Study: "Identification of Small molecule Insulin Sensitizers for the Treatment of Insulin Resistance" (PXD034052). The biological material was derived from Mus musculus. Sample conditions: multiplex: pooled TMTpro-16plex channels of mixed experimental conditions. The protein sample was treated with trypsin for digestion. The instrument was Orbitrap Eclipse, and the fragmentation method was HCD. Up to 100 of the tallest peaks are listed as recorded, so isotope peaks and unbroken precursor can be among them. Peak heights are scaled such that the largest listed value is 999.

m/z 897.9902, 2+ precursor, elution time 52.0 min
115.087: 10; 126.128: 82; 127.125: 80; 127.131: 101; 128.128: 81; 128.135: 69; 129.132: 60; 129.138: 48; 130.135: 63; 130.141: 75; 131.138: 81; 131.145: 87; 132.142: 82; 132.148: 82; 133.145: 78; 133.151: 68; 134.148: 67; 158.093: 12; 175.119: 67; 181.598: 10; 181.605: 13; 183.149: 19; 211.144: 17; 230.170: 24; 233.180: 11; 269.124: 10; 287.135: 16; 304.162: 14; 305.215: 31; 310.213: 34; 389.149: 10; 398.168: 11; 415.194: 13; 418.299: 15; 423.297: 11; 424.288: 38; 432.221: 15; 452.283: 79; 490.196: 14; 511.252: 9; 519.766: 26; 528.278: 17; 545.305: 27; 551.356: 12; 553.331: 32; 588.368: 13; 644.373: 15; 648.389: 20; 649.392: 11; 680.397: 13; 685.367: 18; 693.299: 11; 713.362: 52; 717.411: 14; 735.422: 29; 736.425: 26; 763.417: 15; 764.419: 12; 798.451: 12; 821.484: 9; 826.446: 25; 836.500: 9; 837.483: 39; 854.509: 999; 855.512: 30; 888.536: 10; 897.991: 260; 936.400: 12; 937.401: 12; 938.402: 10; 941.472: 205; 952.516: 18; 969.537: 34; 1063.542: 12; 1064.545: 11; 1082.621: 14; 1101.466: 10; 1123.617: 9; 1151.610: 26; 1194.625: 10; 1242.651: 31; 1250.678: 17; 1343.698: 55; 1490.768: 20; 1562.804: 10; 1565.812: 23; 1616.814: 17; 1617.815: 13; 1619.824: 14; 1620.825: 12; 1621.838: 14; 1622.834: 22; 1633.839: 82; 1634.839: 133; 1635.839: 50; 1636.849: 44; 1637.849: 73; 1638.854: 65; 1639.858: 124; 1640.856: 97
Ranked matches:
#1 (+304.21)-FTC(+57.02)IDPIVLQER, probability 99%
Theoretical neutral mass: 1793.9670 Da; Intensity explained: 75%; Backbone bonds with an ion: 10 of 11; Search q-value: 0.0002; Protein match: 1-phosphatidylinositol 3-phosphate 5-kinase (Pikfyve, Q9Z1T6); Organism: Mus musculus; Neutral mass: 1793.966 Da; Residues the ladder does not order: P6-I7
What each peak is:
126.128	tag reporter
127.125	tag reporter
127.131	tag reporter
128.128	tag reporter
128.135	tag reporter
129.132	tag reporter
129.138	tag reporter
130.135	tag reporter
130.141	tag reporter
131.138	tag reporter
131.145	tag reporter
132.142	tag reporter
132.148	tag reporter
133.145	tag reporter
133.151	tag reporter
134.148	tag reporter
158.093	y1-NH3
175.119	y1
183.149	internal-PI-CO
211.144	internal-PI
287.135	y2-NH3
304.162	y2
305.215	cleaved tag
310.213	internal-PIV
389.149	internal-C(+57.02)ID
415.194	y3-NH3
423.297	internal-PIVL
424.288	a1
432.221	y3
452.283	b1
490.196	internal-TC(+57.02)ID
528.278	y4-NH3
545.305	y4
551.356	internal-PIVLQ
553.331	b2
644.373	y5
680.397	internal-PIVLQE
685.367	a3
713.362	b3
798.451	a4
826.446	b4
836.500	y7-H2O
837.483	y7-NH3
854.509	y7
855.512	y7 isotope
897.991	p 2+
941.472	b5
952.516	y8-NH3
969.537	y8
1082.621	y9
1123.617	a7
1151.610	b7
1242.651	y10
1250.678	b8
1343.698	y11